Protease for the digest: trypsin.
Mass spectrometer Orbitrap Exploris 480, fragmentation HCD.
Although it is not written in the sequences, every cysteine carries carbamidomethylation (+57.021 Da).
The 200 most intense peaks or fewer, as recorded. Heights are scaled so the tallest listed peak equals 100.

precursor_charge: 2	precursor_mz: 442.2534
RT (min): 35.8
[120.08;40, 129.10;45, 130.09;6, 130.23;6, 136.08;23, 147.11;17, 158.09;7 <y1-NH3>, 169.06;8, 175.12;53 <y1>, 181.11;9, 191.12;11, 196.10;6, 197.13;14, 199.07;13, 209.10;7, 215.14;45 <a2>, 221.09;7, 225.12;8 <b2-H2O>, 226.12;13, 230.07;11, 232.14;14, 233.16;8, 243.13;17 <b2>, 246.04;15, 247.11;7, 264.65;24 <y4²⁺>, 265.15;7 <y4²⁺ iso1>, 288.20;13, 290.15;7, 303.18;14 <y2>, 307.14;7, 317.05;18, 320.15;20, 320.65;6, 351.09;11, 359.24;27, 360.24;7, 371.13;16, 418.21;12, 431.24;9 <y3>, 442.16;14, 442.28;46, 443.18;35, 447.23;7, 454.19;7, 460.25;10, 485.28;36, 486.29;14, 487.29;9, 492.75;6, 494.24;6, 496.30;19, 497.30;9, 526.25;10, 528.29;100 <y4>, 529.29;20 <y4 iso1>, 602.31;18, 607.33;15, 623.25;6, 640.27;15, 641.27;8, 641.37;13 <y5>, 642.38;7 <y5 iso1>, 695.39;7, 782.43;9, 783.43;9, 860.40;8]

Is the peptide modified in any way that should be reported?
Modifications to report: none.

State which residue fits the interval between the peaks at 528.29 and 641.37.
Spacing 113.08 -> leucine or isoleucine (L/I), residue mass 113.08.

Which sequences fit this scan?
ELIPQQR
Match probability: 0.95